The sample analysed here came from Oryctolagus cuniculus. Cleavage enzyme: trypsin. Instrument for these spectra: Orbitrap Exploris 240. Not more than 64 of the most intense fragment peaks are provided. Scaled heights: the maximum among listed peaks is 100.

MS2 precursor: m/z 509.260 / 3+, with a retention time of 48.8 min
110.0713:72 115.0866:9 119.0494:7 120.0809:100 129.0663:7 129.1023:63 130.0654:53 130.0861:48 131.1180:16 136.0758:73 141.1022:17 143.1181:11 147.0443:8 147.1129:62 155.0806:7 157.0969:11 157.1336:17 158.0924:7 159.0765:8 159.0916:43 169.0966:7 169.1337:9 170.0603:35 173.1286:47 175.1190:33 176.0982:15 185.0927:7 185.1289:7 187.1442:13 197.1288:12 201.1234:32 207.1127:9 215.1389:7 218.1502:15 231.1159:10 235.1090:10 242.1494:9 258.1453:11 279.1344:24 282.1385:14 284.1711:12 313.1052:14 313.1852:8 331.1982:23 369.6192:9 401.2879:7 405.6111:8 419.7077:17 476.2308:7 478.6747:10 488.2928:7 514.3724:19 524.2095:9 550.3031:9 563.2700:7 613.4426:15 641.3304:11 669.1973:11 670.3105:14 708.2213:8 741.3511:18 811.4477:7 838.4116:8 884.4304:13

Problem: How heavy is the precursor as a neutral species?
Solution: Neutral mass = 3 × (m/z − 1.00728) = 1524.758 Da.

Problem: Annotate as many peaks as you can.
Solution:
147.1129,y1
284.1711,y2
641.3304,y5
884.4304,y7
242.1494,b2
313.1852,b3
129.1023,y1-18
130.0861,y1-17
110.0713,Imm-H
159.0916,Imm-W

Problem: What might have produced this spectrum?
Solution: LQALDTGWN(+0.98)ELHK (confidence 95%)

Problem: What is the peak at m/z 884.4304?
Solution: That's y7 at m/z 884.4304, in other words the last 7 residues (GWNELHK), charge 1+.